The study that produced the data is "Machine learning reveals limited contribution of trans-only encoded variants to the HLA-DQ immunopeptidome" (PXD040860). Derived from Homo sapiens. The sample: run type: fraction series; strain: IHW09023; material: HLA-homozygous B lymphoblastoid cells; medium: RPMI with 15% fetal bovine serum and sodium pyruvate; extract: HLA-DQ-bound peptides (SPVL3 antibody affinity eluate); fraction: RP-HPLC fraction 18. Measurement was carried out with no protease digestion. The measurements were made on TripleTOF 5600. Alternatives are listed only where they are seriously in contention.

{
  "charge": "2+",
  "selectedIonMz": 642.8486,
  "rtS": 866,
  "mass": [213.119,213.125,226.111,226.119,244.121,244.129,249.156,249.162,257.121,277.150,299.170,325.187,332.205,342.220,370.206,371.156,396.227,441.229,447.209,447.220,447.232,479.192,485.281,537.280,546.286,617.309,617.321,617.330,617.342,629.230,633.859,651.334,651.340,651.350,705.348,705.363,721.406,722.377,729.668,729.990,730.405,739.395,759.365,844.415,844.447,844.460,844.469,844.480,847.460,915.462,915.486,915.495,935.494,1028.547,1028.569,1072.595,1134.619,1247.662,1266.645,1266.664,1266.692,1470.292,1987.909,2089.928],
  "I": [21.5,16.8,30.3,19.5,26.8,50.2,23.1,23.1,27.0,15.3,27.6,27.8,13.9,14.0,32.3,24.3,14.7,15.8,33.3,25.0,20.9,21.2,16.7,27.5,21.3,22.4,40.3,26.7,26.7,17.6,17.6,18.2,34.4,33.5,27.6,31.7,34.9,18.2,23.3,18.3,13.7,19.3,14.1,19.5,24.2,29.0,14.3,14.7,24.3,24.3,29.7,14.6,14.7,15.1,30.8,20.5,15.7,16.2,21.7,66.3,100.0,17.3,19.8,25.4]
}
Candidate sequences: {"QGALANIAVDKAN": "99%"}
Matched intensity: 25%
Bonds covered: 7 of 12
Protein: HLA class II histocompatibility antigen, DR alpha chain (HLA-DRA, P01903)
Residues: 82-94
Peak labels: {"y4": 447.220, "y5": 546.286, "y6": 617.321, "y7": 730.405, "y8": 844.447, "y9": 915.486, "y10": 1028.569, "b3": 257.121, "b4": 370.206, "b8": 739.395, "b6-H2O": 537.280, "b7-NH3": 651.350, "b8-NH3": 722.377, "b10-H2O": 935.494, "b12-H2O": 1134.619, "internal LAN": 299.170}